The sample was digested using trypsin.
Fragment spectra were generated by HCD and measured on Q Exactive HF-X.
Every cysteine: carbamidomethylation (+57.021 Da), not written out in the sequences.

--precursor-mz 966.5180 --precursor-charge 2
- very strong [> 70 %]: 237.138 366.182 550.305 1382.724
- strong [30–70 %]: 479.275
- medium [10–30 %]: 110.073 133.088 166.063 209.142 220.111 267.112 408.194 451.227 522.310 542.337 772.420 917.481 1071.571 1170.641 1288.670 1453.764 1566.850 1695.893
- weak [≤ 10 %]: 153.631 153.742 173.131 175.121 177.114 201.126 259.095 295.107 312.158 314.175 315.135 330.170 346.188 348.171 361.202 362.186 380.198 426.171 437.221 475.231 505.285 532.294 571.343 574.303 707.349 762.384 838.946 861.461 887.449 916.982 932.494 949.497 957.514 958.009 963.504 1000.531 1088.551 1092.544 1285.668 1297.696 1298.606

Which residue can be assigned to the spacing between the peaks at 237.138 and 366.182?
The residue mass of glutamate (E) is 129.043, which matches the gap of 129.044.

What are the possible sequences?
VHELAPDVAIDSNPLWR
How sure: very strong

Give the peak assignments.
110.073 immonium H | 175.121 y(1) | 209.142 a(2) | 237.138 b(2) | 267.112 int(HE) | 312.158 int(PDV) | 314.175 int(ELA) | 348.171 b(3)-H2O | 361.202 y(2) | 362.186 int(HEL-H2O) | 366.182 b(3) | 380.198 int(HEL) | 522.310 a(5) | 532.294 b(5)-H2O | 550.305 b(5) | 571.343 y(4) | 762.384 b(7) | 772.420 y(6) | 861.461 b(8) | 887.449 y(7) | 916.982 y(16)++ | 917.481 y(16)++ isotope | 932.494 b(9) | 957.514 p-H2O++ | 958.009 p-NH3++ | 1000.531 y(8) | 1071.571 y(9) | 1170.641 y(10) | 1285.668 y(11) | 1382.724 y(12) | 1453.764 y(13) | 1566.850 y(14) | 1695.893 y(15)
Apparently also in the isolation window: TLDEGQPVEFEIVEGNR, charge 2, m/z 966.49; its peaks: 330.170 b(3) | 346.188 y(3) | 475.231 y(4) | 574.303 y(5) | 963.504 y(8) | 1092.544 y(9) | 1288.670 y(11)